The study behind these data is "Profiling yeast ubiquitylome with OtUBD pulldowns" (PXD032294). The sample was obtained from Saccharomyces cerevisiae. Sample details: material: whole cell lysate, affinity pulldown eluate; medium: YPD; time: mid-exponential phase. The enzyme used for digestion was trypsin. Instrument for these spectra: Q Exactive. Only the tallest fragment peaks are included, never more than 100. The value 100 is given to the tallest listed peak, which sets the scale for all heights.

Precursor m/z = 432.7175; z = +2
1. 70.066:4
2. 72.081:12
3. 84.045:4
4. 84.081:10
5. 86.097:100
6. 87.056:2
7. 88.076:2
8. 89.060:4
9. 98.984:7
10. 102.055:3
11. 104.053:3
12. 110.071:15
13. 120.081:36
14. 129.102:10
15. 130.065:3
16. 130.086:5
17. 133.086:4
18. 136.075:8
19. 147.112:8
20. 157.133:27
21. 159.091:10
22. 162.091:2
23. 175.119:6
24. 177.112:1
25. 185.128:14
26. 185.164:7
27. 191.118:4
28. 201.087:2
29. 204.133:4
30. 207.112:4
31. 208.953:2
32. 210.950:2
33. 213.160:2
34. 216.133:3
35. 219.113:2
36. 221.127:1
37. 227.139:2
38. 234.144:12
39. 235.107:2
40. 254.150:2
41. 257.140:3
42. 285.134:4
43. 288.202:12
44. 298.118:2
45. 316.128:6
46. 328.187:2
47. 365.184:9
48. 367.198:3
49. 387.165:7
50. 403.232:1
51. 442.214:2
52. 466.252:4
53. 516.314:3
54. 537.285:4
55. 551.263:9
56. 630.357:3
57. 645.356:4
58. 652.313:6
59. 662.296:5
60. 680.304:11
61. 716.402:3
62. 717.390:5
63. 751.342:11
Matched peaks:
- imm. E-H2O, 84.05
- imm. K-NH3, 84.08
- imm. L/I, 86.10
- imm. E, 102.06
- imm. M, 104.05
- y1-H2O, 129.10
- y1-NH3, 130.09
- y1, 147.11
- a2, 157.13
- imm. W, 159.09
- b2, 185.13
- internal AE, 201.09
- y2-H2O, 216.13
- y2, 234.14
- internal EW-H2O, 298.12
- internal EW, 316.13
- y3, 365.18
- internal AEW, 387.17
- y4, 551.26
- y5-H2O, 662.30
- y5, 680.30
- y6, 751.34
Candidate: LAEWMSK, 0.99
Cleavages seen: 6 of 6 | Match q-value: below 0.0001 | From protein: L-2-aminoadipate reductase (LYS2, P07702) | Taxon: Saccharomyces cerevisiae | Measured neutral mass: 863.420 Da | Residues the ladder does not order: none